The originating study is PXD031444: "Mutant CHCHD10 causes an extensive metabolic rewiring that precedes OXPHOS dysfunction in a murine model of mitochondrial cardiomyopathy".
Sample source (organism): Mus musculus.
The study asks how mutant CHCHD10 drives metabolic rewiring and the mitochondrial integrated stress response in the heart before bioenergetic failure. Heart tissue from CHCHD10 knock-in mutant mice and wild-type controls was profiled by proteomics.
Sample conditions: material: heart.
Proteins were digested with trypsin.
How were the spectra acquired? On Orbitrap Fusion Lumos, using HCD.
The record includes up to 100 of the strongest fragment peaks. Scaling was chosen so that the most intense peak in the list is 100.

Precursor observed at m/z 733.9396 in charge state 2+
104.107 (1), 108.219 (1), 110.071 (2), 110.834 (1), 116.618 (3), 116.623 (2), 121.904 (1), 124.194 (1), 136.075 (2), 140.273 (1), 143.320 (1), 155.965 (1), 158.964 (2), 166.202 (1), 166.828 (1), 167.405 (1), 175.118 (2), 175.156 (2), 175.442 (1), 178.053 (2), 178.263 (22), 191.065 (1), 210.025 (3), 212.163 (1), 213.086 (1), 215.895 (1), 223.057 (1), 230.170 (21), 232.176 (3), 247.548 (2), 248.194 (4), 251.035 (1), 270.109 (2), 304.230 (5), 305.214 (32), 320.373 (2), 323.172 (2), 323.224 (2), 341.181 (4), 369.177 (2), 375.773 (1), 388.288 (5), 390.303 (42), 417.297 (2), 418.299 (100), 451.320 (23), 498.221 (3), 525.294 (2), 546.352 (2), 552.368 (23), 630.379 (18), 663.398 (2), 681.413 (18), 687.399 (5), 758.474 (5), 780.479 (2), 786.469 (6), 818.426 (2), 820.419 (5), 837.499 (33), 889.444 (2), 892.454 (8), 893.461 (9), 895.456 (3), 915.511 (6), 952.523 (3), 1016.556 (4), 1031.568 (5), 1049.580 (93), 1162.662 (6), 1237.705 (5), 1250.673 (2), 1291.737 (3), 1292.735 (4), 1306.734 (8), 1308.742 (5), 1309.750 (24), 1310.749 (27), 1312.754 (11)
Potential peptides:
1. (tmtpro)-LPDGVETK(tmtpro), probability 0.99
Elemental formula: C53[13C]14H113N11[15N]4O20 | Intensity explained: 64% | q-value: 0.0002 | Protein match: Heat shock protein beta-3 (Hspb3, Q9QZ57) | Protein positions: 124-131 | Precursor neutral mass: 1465.865 Da | Stretches of unproven order: none
Annotated peaks: 451.320: y1, 552.368: y2, 681.413: y3, 780.479: y4, 837.499: y5, 952.523: y6, 1049.580: y7, 525.294: y7^2, 418.299: b1, 630.379: b3, 687.399: b4, 786.469: b5, 915.511: b6, 1016.556: b7, 663.398: y3-18, 1031.568: y7-18, 390.303: a1, 758.474: a5, 213.086: internal-PD, 270.109: internal-PDG, 369.177: internal-PDGV, 498.221: internal-PDGVE, 305.214: tag ion